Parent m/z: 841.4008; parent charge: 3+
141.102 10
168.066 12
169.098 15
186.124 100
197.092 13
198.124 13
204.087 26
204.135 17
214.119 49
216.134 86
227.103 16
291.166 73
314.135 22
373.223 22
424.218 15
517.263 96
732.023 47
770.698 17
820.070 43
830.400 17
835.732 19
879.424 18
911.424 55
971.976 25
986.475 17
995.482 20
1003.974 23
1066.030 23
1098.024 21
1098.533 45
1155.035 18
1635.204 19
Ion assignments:
204.135  y2
291.166  y3
517.263  y5
911.424  y18++
732.023  y21+++
1155.035  y22++
214.119  b2
879.424  y18-CH4SO++
197.092  b2-NH3
186.124  a2
820.070  p-CH4SO+++
835.732  p-NH3+++
198.124  int(SK-H2O)
216.134  int(SK)
227.103  int(PE)
314.135  int(SPE)
373.223  int(PFK)
Top hit: NVDPFKAVDTNRASM(ox)GQASPESKG
P(correct): 90%
PTMs: oxidation on M15
Theoretical neutral mass: 2521.1867 Da
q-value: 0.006

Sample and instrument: The study identifies MHC class II peptides from Francisella tularensis presented by mouse bone marrow-derived dendritic cells infected with the LVS strain or its dsbA deletion mutant, with lipopolysaccharide-stimulated uninfected cells as controls. It also compares the proteomes of in vitro cultured LVS and LVS dsbA mutant bacteria by label-free quantitation. Proteolytic digestion was not part of the sample preparation. Acquisition instrument: Q Exactive.